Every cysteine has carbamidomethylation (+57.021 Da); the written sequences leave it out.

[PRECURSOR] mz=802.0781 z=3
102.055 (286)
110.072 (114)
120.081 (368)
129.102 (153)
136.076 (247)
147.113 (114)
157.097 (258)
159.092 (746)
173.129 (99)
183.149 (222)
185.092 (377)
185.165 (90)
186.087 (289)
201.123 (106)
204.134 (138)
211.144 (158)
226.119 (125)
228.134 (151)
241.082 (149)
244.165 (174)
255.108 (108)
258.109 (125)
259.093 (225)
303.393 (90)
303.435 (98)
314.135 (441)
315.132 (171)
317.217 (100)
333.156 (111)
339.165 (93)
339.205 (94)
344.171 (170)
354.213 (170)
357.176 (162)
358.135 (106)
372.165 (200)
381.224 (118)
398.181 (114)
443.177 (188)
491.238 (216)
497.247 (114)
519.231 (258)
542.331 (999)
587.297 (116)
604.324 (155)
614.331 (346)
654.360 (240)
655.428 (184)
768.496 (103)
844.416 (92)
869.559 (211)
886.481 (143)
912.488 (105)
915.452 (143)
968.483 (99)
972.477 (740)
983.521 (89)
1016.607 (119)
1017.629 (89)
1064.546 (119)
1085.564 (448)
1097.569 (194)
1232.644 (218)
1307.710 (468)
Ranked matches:
  (+27.99)-GVEEGQEQVIPINAGDLFVHPK [tentative, 40%]
Precursor neutral mass: 2403.212 Da
Peak annotations:
102.055 (286) [imm E]
110.072 (114) [imm H]
120.081 (368) [imm F]
129.102 (153) [y(1)-H2O]
136.076 (247) [?]
147.113 (114) [y(1)]
157.097 (258) [a(2)]
159.092 (746) [?]
173.129 (99) [?]
183.149 (222) [?]
185.092 (377) [b(2)]
185.165 (90) [?]
186.087 (289) [?]
201.123 (106) [?]
204.134 (138) [?]
211.144 (158) [?]
226.119 (125) [?]
228.134 (151) [?]
241.082 (149) [?]
244.165 (174) [y(2)]
255.108 (108) [?]
258.109 (125) [?]
259.093 (225) [?]
303.393 (90) [?]
303.435 (98) [?]
314.135 (441) [b(3)]
315.132 (171) [EGQ internal]
317.217 (100) [?]
333.156 (111) [?]
339.165 (93) [EQV-H2O internal]
339.205 (94) [?]
344.171 (170) [?]
354.213 (170) [?]
357.176 (162) [EQV internal]
358.135 (106) [NAGD internal]
372.165 (200) [?]
381.224 (118) [y(3)]
398.181 (114) [?]
443.177 (188) [b(4)]
491.238 (216) [?]
497.247 (114) [?]
519.231 (258) [?]
542.331 (999) [?]
587.297 (116) [?]
604.324 (155) [?]
614.331 (346) [?]
654.360 (240) [y(12)++]
655.428 (184) [?]
768.496 (103) [?]
844.416 (92) [?]
869.559 (211) [?]
886.481 (143) [?]
912.488 (105) [y(8)]
915.452 (143) [?]
968.483 (99) [?]
972.477 (740) [?]
983.521 (89) [y(9)]
1016.607 (119) [?]
1017.629 (89) [?]
1064.546 (119) [?]
1085.564 (448) [?]
1097.569 (194) [y(10)]
1232.644 (218) [?]
1307.710 (468) [y(12)]

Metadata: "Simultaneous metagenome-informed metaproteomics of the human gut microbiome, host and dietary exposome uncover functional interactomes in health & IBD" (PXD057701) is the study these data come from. Species in the dataset: Homo sapiens and Mus musculus. Peptides were produced with trypsin as the protease. Fragment ions were generated by HCD.